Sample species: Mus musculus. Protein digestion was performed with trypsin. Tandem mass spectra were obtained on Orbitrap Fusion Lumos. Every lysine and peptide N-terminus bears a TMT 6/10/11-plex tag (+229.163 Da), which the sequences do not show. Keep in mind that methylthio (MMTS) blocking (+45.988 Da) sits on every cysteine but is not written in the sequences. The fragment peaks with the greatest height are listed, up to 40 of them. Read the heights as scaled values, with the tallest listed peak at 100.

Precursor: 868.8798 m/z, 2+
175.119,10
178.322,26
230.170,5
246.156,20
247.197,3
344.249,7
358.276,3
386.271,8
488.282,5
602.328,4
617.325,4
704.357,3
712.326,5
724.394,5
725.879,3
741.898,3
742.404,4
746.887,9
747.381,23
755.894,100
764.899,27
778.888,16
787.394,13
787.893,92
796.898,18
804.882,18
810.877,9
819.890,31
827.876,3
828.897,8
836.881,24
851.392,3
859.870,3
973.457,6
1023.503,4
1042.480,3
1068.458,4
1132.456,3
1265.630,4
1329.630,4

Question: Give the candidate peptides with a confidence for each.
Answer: RM(+15.99)S(+79.97)ADM(+15.99)SEIEAR
Match confidence: 99%

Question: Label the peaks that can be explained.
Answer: 175.119 y1 | 230.170 cleaved tag | 246.156 y2 | 358.276 a1 | 386.271 b1 | 488.282 y4 | 602.328 b3-H3PO4 | 617.325 y5 | 704.357 y6 | 787.394 y7-CH4SO | 819.890 p-H3PO4(2+) | 836.881 p-CH4SO(2+) | 851.392 y7 | 859.870 p-H2O(2+) | 973.457 y9-CH4SO

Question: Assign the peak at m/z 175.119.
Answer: m/z: 175.119 | Ion: y1 | Description: the last residue (R), charge 1+

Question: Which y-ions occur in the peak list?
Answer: y1, y2, y4, y5, y6 and y7.

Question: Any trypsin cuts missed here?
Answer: 1 missed: after R1.

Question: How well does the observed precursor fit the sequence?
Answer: The theoretical m/z is 868.8809, which gives an error of -1.3 ppm.